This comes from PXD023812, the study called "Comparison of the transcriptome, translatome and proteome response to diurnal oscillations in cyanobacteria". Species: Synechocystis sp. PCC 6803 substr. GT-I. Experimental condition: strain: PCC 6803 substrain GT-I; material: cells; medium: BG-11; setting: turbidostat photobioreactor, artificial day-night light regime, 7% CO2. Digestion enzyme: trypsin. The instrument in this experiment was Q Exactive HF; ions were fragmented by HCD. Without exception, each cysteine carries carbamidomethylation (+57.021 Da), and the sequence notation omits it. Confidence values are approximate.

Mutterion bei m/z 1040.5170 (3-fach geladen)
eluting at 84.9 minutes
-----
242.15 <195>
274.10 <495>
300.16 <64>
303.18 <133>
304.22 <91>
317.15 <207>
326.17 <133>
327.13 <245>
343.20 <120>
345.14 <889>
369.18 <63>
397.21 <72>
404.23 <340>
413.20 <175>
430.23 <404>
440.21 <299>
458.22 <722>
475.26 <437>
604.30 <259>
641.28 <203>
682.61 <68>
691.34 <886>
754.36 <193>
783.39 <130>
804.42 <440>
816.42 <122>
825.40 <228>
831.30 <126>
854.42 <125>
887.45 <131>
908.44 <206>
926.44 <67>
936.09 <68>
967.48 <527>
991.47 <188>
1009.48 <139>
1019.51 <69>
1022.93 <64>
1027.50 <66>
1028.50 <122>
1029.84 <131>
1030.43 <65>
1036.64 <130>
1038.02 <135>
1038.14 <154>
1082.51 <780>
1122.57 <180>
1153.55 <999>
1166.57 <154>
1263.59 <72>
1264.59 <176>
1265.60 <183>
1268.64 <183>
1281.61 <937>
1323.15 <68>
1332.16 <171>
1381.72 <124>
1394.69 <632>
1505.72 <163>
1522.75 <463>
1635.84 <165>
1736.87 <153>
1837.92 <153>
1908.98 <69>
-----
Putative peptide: SADALPDLAEDLATTLQLQADYLSEATQR, probability 99%
Calculated monoisotopic mass: 3118.5306 Da
Precursor error: -0.5 ppm
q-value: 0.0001
Neutral mass: 3118.529 Da
Peak annotations: 242.15 = internal LQ; 274.10 = b3; 300.16 = internal DAL; 303.18 = y2; 317.15 = a4; 326.17 = internal LPD; 327.13 = b4-H2O; 343.20 = internal TLQ; 345.14 = b4; 397.21 = internal DALP; 404.23 = y3; 430.23 = a5; 440.21 = b5-H2O; 458.22 = b5; 475.26 = y4; 604.30 = y5; 641.28 = internal PDLAED; 691.34 = y6; 783.39 = b8; 804.42 = y7; 854.42 = b9; 967.48 = y8; 1082.51 = y9; 1153.55 = y10; 1263.59 = y11-H2O; 1281.61 = y11; 1323.15 = y24-NH3++; 1394.69 = y12; 1505.72 = y13-NH3; 1522.75 = y13; 1635.84 = y14; 1736.87 = y15; 1837.92 = y16; 1908.98 = y17